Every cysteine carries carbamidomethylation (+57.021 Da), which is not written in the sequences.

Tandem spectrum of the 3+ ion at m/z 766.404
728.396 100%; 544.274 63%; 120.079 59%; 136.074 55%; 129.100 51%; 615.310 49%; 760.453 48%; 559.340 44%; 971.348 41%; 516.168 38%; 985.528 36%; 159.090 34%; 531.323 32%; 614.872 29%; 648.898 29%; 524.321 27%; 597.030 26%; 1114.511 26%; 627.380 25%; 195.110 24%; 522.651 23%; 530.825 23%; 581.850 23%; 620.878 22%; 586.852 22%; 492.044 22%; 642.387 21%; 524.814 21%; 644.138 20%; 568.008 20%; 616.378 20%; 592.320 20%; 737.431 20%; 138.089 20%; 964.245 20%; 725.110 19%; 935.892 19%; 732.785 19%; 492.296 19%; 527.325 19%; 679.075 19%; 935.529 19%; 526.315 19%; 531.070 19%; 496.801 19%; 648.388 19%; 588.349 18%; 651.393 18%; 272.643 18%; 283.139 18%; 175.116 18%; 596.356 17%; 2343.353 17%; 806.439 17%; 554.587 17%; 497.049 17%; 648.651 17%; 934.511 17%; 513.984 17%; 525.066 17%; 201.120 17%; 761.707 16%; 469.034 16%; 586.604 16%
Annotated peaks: 175.116 -> y1 +R, 544.274 -> y5, 272.643 -> y5++, 615.310 -> y6 +A, 728.396 -> y7 +I, 985.528 -> y10 +GTV, 1114.511 -> b11
Best candidate: TSLDPSEVGDIVVGTVIAPGSQR
Assignment confidence: 0.90
Modifications: none; Elemental formula: C98H165N27O36; Share of listed intensity explained: 19%; Cleavages seen: 6 of 22; Precursor neutral mass: 2296.190 Da; Order not shown by the fragments: T1-I11, G14-V16, P19-Q22

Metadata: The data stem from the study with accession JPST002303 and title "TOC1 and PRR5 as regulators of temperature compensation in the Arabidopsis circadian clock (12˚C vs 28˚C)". The biological source of the sample is Arabidopsis thaliana. The proteins were cleaved with trypsin. Recorded with HCD fragmentation (instrument: Orbitrap Exploris 480).